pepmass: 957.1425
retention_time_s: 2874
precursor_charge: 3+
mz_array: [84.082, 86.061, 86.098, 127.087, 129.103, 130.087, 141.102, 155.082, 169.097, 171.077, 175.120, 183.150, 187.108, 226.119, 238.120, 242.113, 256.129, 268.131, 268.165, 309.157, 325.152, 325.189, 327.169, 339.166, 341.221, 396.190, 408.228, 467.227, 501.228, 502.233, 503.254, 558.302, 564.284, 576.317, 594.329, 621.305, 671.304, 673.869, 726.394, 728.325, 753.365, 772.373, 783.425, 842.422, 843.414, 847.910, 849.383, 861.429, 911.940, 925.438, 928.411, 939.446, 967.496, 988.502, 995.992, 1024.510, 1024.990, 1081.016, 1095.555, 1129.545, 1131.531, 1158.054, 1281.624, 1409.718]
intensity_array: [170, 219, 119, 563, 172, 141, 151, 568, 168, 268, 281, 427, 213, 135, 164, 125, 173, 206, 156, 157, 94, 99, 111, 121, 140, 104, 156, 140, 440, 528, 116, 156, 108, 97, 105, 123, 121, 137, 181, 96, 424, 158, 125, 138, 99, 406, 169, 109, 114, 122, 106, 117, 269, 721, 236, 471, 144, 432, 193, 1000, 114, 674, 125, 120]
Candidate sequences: unidentified
Measured neutral mass: 2868.406 Da

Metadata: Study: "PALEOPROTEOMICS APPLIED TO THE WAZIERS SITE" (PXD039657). Sample conditions: material: ancient bone (Pleistocene); extract: eFASP tryptic digest. The proteins underwent trypsin digestion. The instrument was Q Exactive Plus.